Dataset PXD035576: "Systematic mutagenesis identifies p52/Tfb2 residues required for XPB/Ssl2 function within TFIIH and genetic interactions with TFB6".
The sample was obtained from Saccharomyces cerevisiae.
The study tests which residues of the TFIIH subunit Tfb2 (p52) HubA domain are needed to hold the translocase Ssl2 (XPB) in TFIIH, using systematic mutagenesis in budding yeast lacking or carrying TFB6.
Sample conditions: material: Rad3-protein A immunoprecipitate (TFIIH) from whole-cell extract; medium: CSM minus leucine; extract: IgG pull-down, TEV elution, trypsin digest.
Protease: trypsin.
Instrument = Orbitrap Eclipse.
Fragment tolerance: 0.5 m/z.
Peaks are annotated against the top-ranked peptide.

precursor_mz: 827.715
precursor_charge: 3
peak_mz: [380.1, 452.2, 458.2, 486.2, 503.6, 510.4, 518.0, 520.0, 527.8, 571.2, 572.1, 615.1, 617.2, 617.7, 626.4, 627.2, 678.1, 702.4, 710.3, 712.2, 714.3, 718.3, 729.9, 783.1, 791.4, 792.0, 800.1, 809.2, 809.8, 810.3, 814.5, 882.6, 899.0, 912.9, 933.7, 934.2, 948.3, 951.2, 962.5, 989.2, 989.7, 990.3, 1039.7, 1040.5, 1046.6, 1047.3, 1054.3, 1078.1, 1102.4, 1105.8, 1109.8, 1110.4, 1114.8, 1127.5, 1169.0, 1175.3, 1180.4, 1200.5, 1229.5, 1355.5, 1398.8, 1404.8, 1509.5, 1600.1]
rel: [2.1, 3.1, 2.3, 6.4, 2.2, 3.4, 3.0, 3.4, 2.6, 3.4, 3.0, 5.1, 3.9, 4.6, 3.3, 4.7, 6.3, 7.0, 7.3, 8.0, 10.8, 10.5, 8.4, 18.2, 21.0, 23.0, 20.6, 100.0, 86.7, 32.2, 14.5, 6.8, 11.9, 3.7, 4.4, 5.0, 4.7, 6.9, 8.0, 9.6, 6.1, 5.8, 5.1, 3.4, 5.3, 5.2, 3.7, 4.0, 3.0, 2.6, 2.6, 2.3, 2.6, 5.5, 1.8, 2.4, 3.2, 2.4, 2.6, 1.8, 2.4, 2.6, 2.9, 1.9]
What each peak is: 486.2 is y4, 617.2 is y5 +M, 718.3 is y6 +T, 962.5 is y8 +ML, 510.4 is y9^2 +G, 627.2 is y11^2 +MC, 882.6 is b16^2, 814.5 is y14^2 or y7-NH3
Proposed peptide: FIAASEYALDFMCGMLTMNPQK - 80%
Precursor neutral mass: 2480.123 Da